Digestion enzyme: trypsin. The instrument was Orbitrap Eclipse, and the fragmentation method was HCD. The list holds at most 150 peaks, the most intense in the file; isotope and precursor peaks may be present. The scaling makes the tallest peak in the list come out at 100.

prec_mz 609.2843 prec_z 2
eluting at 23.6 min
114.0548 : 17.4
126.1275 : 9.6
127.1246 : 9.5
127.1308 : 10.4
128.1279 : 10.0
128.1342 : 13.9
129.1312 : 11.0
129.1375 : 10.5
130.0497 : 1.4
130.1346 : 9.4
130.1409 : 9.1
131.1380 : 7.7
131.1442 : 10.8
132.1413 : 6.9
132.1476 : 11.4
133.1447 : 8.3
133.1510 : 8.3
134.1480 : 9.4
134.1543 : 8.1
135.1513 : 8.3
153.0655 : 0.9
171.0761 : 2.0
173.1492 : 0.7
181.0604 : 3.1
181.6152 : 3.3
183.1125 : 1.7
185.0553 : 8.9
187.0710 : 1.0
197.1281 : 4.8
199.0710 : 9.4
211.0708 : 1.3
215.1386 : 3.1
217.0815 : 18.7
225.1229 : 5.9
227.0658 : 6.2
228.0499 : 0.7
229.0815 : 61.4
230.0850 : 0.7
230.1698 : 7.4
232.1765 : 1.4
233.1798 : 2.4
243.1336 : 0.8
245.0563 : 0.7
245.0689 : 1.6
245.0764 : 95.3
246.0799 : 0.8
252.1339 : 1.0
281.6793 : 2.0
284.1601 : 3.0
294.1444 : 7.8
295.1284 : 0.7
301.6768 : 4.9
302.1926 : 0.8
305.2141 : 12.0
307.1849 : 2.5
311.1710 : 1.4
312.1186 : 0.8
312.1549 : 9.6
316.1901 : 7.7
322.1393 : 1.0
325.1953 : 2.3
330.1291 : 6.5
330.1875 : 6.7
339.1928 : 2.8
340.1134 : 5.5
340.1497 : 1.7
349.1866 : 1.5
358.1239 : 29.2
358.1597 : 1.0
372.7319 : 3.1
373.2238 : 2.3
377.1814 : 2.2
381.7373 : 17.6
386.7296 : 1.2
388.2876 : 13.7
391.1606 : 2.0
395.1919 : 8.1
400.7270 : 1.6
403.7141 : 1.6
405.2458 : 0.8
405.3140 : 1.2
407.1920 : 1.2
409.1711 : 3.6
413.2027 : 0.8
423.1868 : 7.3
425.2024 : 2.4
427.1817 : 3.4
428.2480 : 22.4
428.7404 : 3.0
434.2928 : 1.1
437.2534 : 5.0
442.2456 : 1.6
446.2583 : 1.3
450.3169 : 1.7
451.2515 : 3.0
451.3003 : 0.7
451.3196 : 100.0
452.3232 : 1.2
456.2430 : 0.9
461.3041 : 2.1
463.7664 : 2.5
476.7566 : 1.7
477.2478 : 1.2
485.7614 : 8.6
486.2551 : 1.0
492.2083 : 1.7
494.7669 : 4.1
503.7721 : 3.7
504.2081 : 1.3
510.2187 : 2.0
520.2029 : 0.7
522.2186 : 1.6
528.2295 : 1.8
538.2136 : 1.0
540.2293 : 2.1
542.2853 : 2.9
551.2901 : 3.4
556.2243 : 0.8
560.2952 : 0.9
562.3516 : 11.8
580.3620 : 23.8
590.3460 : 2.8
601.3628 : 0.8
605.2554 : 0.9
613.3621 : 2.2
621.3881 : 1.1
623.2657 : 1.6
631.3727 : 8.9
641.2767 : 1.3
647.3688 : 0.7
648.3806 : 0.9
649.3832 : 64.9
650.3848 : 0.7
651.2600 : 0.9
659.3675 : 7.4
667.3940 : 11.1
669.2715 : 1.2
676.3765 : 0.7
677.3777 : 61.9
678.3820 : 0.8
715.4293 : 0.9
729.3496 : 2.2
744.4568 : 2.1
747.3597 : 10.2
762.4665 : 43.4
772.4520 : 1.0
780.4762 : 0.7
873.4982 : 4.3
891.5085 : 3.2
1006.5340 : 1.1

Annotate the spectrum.
- y1+ +K[+304.2071], 451.32
- y2+ +E, 580.36
- y3+ +S[+79.9663], 747.36
- b1+ +[+42.0106]-A, 114.05
- b2+ +D, 229.08
- b3+ +E, 358.12
- y1-NH3+, 434.29
- y2-H2O+, 562.35
- y3-H3PO4+, 649.38
- y3-H2O+, 729.35
- y4-H3PO4+, 762.47
- y4-H3PO4++, 381.74
- y5-H3PO4+, 891.51
- y5-H3PO4++, 446.26
- y6-H3PO4+, 1006.53
- y6-H3PO4++, 503.77
- b2-H2O+, 211.07
- b3-H2O+, 340.11
- b5-H3PO4+, 540.23
- b6-H3PO4+, 669.27
- a3+, 330.13
- p-H3PO4++, 560.30
- int. EL-CO, 215.14
- int. DE-CO, 217.08
- int. EL-H2O, 225.12
- int. DE-H2O, 227.07
- int. EL, 243.13
- int. DE, 245.08
- int. DEL-H2O, 340.15
- int. DEL, 358.16
- cleaved tag, 305.21
- tag reporter, 126.13
- tag reporter, 127.12
- tag reporter, 127.13
- tag reporter, 128.13
- tag reporter, 128.13
- tag reporter, 129.13
- tag reporter, 129.14
- tag reporter, 130.13
- tag reporter, 130.14
- tag reporter, 131.14
- tag reporter, 131.14
- tag reporter, 132.14
- tag reporter, 132.15
- tag reporter, 133.14
- tag reporter, 133.15
- tag reporter, 134.15
- tag reporter, 134.15
- tag reporter, 135.15
- b2+ 13C, 230.09
- int. DE 13C, 246.08
- y1+ 13C, 452.32
- y3-H3PO4+ 13C, 650.38

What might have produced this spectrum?
[+42.0106]-ADELS[+79.9663]EK[+304.2071]
Assignment confidence: 0.99
Close rivals: none found

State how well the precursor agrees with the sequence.
The computed m/z is 609.2847; the error is therefore -0.7 ppm.

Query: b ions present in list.
b1, b2 and b3.

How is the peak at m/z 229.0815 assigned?
The peak at m/z 229.0815 is assigned to b2+, which represents the first 2 residues (AD), charge 1+.

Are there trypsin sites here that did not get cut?
Zero.